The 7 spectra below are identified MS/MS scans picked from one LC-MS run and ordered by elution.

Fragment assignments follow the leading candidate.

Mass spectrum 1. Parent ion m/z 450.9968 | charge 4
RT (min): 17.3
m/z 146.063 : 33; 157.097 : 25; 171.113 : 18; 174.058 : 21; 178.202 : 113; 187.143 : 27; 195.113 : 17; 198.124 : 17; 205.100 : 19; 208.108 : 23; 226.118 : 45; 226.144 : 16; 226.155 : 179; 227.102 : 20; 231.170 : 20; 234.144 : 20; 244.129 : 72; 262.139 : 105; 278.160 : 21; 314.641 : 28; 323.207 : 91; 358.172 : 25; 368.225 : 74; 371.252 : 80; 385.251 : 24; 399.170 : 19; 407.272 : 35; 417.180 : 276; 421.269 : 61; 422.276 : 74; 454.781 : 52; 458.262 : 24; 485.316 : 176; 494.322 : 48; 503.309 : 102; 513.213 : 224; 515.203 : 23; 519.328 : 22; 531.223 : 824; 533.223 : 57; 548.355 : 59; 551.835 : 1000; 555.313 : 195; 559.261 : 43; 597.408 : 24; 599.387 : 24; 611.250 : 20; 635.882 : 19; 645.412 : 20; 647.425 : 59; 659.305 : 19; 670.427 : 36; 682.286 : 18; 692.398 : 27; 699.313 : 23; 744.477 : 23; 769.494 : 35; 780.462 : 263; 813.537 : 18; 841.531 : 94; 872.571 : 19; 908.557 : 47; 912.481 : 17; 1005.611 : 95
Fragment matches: y_2 +KD (262.139) | y_4 +PV (458.262) | y_5 +P (555.313) | y_5^2+ (278.160) | y_7 +PK (780.462) | y_8 +K (908.557) | y_8^2+ (454.781) | y_9 +P (1005.611) | y_9^2+ (503.309) | y_10^2+ +P (551.835) | y_10^3+ (368.225) | y_12^2+ +PA (635.882) | b_1 +(+42.01)-M (174.058) | b_3 +DK (417.180) | b_4 +N (531.223) | b_5^2+ +P (314.641) | b_6 +A (699.313) | y_2-H2O (244.129) | b_3-H2O (399.170) | b_4-H2O (513.213) | b_5-NH3 (611.250) | b_6-NH3 (682.286) | a_1 (146.063) | int PP (195.113) | int PK (226.155) | int PPK (323.207) | int DKN (358.172) | int KPPV (422.276) | int PKPPV (519.328) | int PPKPK (548.355) | int PPKPKP (645.412) | int PKPPVK (647.425)
Candidate peptides:
#1 (+42.01)-MDKNPAPPKPKPPVKD (near certain, 99%)
Modified residues: acetylation on the N-terminus
Mass error: -1.3 ppm
Cleavages seen: 11 of 15
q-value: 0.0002
Order not shown by the fragments: D2-K3, P10-K11, P13-V14, K15-D16

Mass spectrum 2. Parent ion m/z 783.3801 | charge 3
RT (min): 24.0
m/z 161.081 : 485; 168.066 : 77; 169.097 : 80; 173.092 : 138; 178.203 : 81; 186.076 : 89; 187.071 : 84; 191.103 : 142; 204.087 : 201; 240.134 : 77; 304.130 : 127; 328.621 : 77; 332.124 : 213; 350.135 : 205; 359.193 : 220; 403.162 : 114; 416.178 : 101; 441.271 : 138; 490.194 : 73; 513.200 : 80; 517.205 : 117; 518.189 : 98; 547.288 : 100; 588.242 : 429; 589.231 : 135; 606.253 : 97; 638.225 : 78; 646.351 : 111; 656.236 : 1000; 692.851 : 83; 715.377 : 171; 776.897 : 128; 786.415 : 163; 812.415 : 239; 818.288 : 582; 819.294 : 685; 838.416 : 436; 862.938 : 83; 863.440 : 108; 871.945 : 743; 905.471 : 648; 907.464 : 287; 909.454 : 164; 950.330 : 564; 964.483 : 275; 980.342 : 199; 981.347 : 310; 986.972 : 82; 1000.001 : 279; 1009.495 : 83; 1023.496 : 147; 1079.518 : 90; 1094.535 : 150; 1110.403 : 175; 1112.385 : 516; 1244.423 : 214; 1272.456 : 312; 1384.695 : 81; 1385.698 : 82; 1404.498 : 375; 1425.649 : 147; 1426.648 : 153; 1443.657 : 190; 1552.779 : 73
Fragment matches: y_2 +AT (191.103) | y_4 +PA (359.193) | y_9 (905.471) | y_17^2+ (871.945) | y_18^2+ +A (907.464) | y_19^2+ +N (964.483) | y_20^2+ +A (1000.001) | b_2 +EG (187.071) | b_3 +Y (350.135) | b_6 +ANA (606.253) | b_14 (1443.657) | b_21^2+ (1079.518) | y_2-H2O (173.092) | y_17-H2O^2+ (862.938) | b_3-H2O (332.124) | b_4-H2O (403.162) | b_5-H2O (517.205) | b_5-NH3 (518.189) | b_6-H2O (588.242) | b_6-NH3 (589.231) | b_14-H2O (1425.649) | int PAA (240.134) | int PKYGT (547.288) | y_17-H2O^2+ M+1 (863.440) | b_14-H2O M+1 (1426.648)
Candidate peptides:
#1 EGYANAPGQRAVNDPKYGTPAAT (very likely, 90%)
Modified residues: none
Mass error: -0.3 ppm
Cleavages seen: 8 of 22
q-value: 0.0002
Order not shown by the fragments: E1-G2, P7-D14, P15-T19, P20-A21, A22-T23

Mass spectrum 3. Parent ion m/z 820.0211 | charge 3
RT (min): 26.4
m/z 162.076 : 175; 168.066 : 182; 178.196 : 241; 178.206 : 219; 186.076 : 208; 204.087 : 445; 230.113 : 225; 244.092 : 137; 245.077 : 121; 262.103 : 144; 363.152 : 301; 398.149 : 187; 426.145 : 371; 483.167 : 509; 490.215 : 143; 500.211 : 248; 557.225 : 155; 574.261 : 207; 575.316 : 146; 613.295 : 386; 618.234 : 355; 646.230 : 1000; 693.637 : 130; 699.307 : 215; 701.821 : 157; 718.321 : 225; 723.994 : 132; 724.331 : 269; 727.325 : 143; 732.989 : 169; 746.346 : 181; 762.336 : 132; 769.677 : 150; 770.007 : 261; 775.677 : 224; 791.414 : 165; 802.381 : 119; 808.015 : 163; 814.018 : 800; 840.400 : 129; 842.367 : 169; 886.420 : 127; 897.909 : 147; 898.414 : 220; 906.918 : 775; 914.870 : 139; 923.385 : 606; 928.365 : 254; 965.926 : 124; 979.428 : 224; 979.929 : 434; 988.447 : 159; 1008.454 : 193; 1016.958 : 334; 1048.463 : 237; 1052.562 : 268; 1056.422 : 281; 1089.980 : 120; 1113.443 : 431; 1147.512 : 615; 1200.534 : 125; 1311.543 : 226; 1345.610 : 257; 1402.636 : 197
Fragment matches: y_2 +QD (262.103) | y_3 +T (363.152) | y_4 +H (500.211) | y_5 +I (613.295) | y_7 +ND (842.367) | y_8 +H (979.428) | y_8^2+ (490.215) | y_10 +PA (1147.512) | y_10^2+ (574.261) | y_12 +PT (1345.610) | y_13 +G (1402.636) | y_13^2+ (701.821) | y_17^2+ (906.918) | y_18^2+ +Y (988.447) | y_19^2+ +G (1016.958) | y_20^3+ +H (723.994) | y_21^3+ +D (762.336) | b_3 +(+42.01)-MDH (426.145) | b_4 +G (483.167) | b_5 +Y (646.230) | b_8 +PAN (928.365) | b_9 +Q (1056.422) | b_10 +G (1113.443) | b_10^2+ (557.225) | b_12 +PT (1311.543) | b_17^2+ (923.385) | b_18^2+ +I (979.929) | b_19^2+ +H (1048.463) | y_2-H2O (244.092) | y_2-NH3 (245.077) | y_17-H2O^2+ (897.909) | y_19-NH3^2+ (1008.454) | b_17-NH3^2+ (914.870) | b_20-H2O^2+ (1089.980) | a_3 (398.149) | a_5 (618.234) | prec-H2O^3+ (814.018) | int TQ (230.113) | y_20^3+ M+1 (724.331) | y_17-H2O^2+ M+1 (898.414)
Candidate peptides:
#1 (+42.01)-MDHGYPANQGPTPAHNDIHTQD (near certain, 99%)
Modified residues: acetylation on the N-terminus
Mass error: +0.4 ppm
Cleavages seen: 15 of 21
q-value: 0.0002
Order not shown by the fragments: P6-N8, P11-T12, P13-A14, N16-D17, Q21-D22

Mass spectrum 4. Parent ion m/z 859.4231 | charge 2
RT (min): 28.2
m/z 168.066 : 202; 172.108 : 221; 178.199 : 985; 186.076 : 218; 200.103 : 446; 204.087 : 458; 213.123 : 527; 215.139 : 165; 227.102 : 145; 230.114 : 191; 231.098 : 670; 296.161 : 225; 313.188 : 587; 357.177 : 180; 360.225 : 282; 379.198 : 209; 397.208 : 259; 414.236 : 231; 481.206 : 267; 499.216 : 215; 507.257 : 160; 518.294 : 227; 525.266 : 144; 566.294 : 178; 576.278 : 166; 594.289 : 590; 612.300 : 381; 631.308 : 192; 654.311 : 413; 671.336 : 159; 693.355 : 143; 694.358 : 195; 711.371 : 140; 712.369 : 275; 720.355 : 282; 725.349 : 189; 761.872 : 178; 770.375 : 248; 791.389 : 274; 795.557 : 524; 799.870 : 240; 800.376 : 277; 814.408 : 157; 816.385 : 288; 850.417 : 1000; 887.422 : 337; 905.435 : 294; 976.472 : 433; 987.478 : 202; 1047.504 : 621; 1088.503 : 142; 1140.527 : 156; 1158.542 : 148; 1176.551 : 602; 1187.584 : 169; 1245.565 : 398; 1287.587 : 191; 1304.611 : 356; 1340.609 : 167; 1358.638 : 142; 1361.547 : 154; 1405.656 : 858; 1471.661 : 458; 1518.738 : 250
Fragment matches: y_4 (360.225) | y_6 +SA (518.294) | y_8 +SD (720.355) | y_9 +A (791.389) | y_10 +N (905.435) | y_11 +A (976.472) | y_12 +A (1047.504) | y_13 +E (1176.551) | y_14 +Q (1304.611) | y_15 +T (1405.656) | y_16 +L (1518.738) | b_2 +QA (200.103) | b_3 +L (313.188) | b_4 +T (414.236) | b_6 +QE (671.336) | b_13 (1287.587) | y_10-H2O (887.422) | y_13-H2O (1158.542) | b_3-NH3 (296.161) | b_4-NH3 (397.208) | b_5-NH3 (525.266) | b_6-NH3 (654.311) | b_7-NH3 (725.349) | b_14-H2O (1340.609) | b_16-H2O^2+ (770.375) | a_2 (172.108) | prec-H2O^2+ (850.417) | int LT (215.139) | int TQ (230.114)
Candidate peptides:
#1 QALTQEAANASDSAKAAA (near certain, 99%)
Modified residues: none
Mass error: +2.2 ppm
Cleavages seen: 12 of 17
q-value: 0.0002
Order not shown by the fragments: Q1-A2, S11-D12, K15-A18

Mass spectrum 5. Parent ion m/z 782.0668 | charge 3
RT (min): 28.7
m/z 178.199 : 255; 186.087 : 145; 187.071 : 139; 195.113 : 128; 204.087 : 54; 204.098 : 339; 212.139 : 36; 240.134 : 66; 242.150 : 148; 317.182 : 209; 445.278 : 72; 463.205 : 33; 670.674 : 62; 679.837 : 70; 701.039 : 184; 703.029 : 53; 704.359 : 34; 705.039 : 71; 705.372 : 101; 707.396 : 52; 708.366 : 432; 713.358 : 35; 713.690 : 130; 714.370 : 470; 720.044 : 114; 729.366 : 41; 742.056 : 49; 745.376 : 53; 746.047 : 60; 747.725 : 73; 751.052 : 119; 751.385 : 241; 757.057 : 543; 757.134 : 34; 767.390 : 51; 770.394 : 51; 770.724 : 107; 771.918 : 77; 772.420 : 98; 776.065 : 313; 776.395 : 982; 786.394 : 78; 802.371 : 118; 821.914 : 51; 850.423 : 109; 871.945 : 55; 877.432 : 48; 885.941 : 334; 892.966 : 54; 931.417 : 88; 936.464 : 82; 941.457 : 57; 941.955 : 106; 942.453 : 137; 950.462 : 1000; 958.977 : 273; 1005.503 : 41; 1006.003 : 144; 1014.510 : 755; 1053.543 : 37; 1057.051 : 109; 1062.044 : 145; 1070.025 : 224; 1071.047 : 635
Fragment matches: y_2 +QG (204.098) | y_3 +L (317.182) | y_4 +K (445.278) | y_14^2+ (707.396) | y_15^2+ +E (771.918) | y_20^3+ (701.039) | b_7 (802.371) | b_8 +E (931.417) | b_12^2+ (679.837) | b_13^2+ +V (729.366) | b_14^2+ +N (786.394) | b_15^2+ +A (821.914) | b_16^2+ +G (850.423) | b_17^2+ +A (885.941) | b_18^2+ +E (950.462) | b_19^2+ +K (1014.510) | b_20^2+ +L (1071.047) | y_2-H2O (186.087) | y_2-NH3 (187.071) | b_17-NH3^2+ (877.432) | b_18-H2O^2+ (941.457) | b_18-NH3^2+ (941.955) | b_19-H2O^2+ (1005.503) | b_19-NH3^2+ (1006.003) | b_20-H2O^2+ (1062.044) | prec-H2O^3+ (776.065) | prec-NH3^3+ (776.395) | int LQ (242.150) | y_15^2+ M+1 (772.420) | b_18-NH3^2+ M+1 (942.453)
Candidate peptides:
#1 QDSTRVDEATVRVNAGAEKLQG (near certain, 99%)
Modified residues: none
Mass error: +0.3 ppm
Cleavages seen: 12 of 21
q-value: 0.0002
Order not shown by the fragments: Q1-D2, S3-D7, A9-R12, Q21-G22

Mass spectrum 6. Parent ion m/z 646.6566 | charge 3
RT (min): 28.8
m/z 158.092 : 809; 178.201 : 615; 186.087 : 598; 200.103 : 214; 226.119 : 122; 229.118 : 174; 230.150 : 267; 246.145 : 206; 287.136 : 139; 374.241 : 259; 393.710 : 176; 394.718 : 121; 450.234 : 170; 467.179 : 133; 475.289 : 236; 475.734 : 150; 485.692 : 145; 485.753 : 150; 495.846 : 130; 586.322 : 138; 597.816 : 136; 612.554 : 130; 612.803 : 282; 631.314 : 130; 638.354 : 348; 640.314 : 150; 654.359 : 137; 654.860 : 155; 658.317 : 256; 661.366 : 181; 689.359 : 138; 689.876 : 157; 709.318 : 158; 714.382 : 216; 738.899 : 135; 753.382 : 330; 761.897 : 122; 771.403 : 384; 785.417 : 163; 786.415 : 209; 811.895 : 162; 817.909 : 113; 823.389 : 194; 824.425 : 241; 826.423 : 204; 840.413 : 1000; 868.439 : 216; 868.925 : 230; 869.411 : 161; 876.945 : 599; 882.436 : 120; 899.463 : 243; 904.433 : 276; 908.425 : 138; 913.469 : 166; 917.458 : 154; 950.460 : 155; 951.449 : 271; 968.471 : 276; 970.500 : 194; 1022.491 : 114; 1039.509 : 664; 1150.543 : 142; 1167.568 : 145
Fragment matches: y_2 +NL (246.145) | y_3 +K (374.241) | y_4 +T (475.289) | y_5 +Y (638.354) | y_6 +D (753.382) | y_7 +S (840.413) | y_8 +Q (968.471) | y_9 +A (1039.509) | y_10 +Q (1167.568) | y_13^2+ +KNI (761.897) | y_14^2+ +E (826.423) | y_15^2+ +T (876.945) | b_2 +NA (186.087) | b_3 +T (287.136) | b_6 +EKN (658.317) | b_7 +I (771.403) | b_8 +Q (899.463) | b_8^2+ (450.234) | b_9 +A (970.500) | b_9^2+ (485.753) | y_2-NH3 (229.118) | y_7-NH3 (823.389) | y_8-H2O (950.460) | y_8-NH3 (951.449) | y_8-H2O^2+ (475.734) | y_9-NH3 (1022.491) | y_10-NH3 (1150.543) | y_14-NH3^2+ (817.909) | y_15-NH3^2+ (868.439) | b_8-NH3 (882.436) | a_2 (158.092) | int QA (200.103) | int TK (230.150) | int SDYT (467.179)
Candidate peptides:
#1 NATEKNIQAQSDYTKNL (near certain, 99%)
Modified residues: none
Mass error: -0.5 ppm
Cleavages seen: 13 of 16
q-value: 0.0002
Order not shown by the fragments: N1-A2, K5-N6, N16-L17

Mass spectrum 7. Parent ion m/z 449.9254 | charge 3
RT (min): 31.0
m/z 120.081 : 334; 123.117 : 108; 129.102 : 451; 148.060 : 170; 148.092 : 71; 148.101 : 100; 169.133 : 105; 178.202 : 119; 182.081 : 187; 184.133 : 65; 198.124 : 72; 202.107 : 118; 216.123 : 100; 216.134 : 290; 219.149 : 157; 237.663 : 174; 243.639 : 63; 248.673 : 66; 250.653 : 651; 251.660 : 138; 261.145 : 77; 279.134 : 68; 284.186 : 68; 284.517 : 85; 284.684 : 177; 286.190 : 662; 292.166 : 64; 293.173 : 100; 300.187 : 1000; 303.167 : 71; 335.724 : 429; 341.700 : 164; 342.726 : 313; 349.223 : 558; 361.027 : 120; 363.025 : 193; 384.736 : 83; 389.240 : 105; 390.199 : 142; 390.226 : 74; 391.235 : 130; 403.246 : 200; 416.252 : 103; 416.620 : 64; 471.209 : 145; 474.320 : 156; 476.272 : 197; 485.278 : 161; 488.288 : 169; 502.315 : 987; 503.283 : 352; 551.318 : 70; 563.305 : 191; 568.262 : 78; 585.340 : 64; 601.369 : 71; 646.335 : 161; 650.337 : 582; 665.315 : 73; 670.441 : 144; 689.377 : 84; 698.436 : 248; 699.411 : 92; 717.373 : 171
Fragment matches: y_1 +E (148.060) | y_2 +I (261.145) | y_3 +K (389.240) | y_4 +S (476.272) | y_5 +S (563.305) | y_6 +S (650.337) | y_10^2+ (551.318) | b_3 +FVR (403.246) | b_4 +V (502.315) | b_4^2+ (251.660) | b_5^2+ +P (300.187) | b_6 +V (698.436) | a_2 (219.149) | a_4 (474.320) | a_6 (670.441) | int SSK (303.167) | int SSSK (390.199) | int SSKI (416.252) | Imm-F (120.081)
Candidate peptides:
#1 FVRVPVSSSKIE (near certain, 99%)
Modified residues: none
Mass error: -1.1 ppm
Cleavages seen: 10 of 11
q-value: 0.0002
Order not shown by the fragments: F1-V2

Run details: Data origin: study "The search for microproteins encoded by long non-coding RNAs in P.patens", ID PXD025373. Sample from Physcomitrium patens. Digestion enzyme: none used. For these measurements the instrument was Q Exactive HF and fragmentation was done by HCD.